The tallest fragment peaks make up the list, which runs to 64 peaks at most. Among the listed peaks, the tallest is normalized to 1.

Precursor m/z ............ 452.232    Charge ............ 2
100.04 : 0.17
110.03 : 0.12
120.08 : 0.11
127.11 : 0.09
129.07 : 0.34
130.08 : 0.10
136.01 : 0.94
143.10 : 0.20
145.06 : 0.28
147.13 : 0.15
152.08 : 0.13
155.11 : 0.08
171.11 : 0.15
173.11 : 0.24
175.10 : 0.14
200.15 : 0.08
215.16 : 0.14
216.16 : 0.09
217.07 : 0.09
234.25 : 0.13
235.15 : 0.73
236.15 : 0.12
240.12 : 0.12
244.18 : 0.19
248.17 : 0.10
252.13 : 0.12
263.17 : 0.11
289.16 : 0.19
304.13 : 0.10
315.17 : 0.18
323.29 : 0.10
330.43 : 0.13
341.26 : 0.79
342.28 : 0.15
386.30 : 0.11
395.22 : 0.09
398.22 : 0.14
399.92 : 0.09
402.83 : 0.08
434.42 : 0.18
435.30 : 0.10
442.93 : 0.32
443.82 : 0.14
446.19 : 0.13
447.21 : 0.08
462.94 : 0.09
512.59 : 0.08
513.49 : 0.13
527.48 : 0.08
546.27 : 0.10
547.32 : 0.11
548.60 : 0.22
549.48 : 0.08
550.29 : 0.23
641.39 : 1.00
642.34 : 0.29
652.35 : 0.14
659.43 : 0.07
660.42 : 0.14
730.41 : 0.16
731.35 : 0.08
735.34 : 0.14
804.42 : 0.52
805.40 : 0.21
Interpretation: VYGNEPPK (0.99)
Molecular formula: C41H62N10O13 | Intensity explained: 47% | Bond coverage: 5 of 7 | Observed mass: 902.449 Da
Fragment assignments: y1 at 147.13, y2 at 244.18, y3 at 341.26, y6 at 641.39, y7 at 804.42, y7^2 at 402.83, b2 at 263.17, b6 at 660.42, y1-H2O at 129.07, y3-H2O at 323.29, b5-NH3 at 546.27, a2 at 235.15, precursor-H2O^2 at 442.93, Imm-Y at 136.01, y7 13C at 805.40

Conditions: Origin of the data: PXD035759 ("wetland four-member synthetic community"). Experimental condition: organism: Ruminiclostridium cellulolyticum + Desulfovibrio vulgaris + Methanospirillum hungatei + Methanosaeta concilii; strain: H10 + Hildenborough + JF-1 + GP6; material: cells (quad-culture cell pellet); medium: modified VM medium with 10 g/L cellulose. Digestion protease: trypsin. Data were collected with HCD fragmentation on LTQ Orbitrap Elite. The fragment scans are low resolution (about ±0.5 m/z).